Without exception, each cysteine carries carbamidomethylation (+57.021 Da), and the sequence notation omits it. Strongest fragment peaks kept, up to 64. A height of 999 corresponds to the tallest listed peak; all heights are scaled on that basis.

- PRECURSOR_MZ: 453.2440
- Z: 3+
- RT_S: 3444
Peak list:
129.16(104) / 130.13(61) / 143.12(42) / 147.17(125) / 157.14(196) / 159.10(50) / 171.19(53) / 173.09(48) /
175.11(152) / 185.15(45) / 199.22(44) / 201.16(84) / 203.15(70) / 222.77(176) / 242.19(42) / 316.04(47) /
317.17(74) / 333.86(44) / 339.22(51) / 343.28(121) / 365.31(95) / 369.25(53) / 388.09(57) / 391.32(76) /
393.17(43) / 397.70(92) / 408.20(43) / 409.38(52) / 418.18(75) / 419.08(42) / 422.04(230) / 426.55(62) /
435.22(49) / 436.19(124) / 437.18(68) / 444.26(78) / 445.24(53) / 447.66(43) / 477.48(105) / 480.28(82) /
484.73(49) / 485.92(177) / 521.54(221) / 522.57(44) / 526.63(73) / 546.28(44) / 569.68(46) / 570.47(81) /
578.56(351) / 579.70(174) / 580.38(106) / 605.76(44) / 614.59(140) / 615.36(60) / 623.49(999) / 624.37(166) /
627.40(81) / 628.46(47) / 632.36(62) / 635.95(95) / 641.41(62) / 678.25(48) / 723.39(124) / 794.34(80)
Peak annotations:
- 175.11: y1 +R
- 444.26: y3 +IR
- 222.77: y3(2+)
- 422.04: y7(2+)
- 485.92: y8(2+) +Q
- 521.54: y9(2+) +A
- 578.56: y10(2+) +N
- 635.95: y11(2+) +D
- 203.15: b2 +SD
- 317.17: b3 +N
- 388.09: b4 +A
- 157.14: y1-18
- 185.15: b2-18
ID: SDNAQIVADIRR
How sure: 99%
Modified residues: none
Calculated monoisotopic mass: 1356.7110 Da
Cleavages seen: 7 of 11
From protein: DNA-binding protein SMUBP-2 (Ighmbp2, P40694)
Residues: 286-297
Observed mass: 1356.710 Da
Residues whose order the peaks leave open: I6-D9, I10-R11

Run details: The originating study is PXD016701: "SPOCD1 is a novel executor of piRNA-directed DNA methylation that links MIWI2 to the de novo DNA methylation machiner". The sample comes from Mus musculus. Conditions of this sample: material: foetal testis; time: embryonic day 16.5; genotype: wild type; treatment: benzonase; extract: anti-HA immunoprecipitation. Proteins were digested with trypsin. Instrument = Orbitrap Fusion Lumos; fragmentation = HCD. Low-resolution MS/MS; allow 0.5 m/z on fragment masses.